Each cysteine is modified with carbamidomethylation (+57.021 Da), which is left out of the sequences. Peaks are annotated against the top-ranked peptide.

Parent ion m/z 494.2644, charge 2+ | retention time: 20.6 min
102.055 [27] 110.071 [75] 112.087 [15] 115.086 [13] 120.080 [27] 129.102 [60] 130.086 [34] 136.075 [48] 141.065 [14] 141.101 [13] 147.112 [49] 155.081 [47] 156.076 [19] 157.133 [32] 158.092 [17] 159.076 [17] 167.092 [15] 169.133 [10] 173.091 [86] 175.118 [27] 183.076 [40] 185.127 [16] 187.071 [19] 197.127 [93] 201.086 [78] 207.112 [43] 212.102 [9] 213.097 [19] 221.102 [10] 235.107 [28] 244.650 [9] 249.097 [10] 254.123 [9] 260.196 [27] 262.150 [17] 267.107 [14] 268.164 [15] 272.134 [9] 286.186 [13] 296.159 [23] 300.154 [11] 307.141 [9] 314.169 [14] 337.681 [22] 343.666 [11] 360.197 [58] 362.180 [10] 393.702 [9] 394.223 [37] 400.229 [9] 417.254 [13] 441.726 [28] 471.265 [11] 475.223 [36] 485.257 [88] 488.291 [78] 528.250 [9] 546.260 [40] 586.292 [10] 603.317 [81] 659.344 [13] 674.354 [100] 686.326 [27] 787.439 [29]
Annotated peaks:
102.055  a1
112.087  R-NH3 immonium
129.102  y1-H2O
130.086  y1-NH3
147.112  y1
157.133  int(AL-CO)
159.076  int(AD-CO)
173.091  a2
183.076  b2-H2O
185.127  int(AL)
187.071  int(AD)
201.086  b2
244.650  y4++
286.186  y2-NH3
296.159  b3-H2O
300.154  int(LAD)
314.169  b3
337.681  y6++
394.223  y7++
400.229  y3-NH3
417.254  y3
471.265  y4-NH3
485.257  parent-H2O++
488.291  y4
586.292  y5-NH3
603.317  y5
674.354  y6
787.439  y7
Assignment: EALADANRK (0.99)
Chemical formula: C40H70N14O15
Calculated monoisotopic mass: 986.5145 Da
Mass error: -0.3 ppm
Matched intensity: 54%
Bonds covered: 6 of 8
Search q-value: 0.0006

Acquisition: The sample analysed here came from Brugia malayi. Conditions of this sample: material: microfilariae; time: microfilariae; treatment: PNGase F deglycosylation in 18O water; extract: total tryptic peptides (no enrichment). Enzyme: trypsin. Measured on Q Exactive (HCD).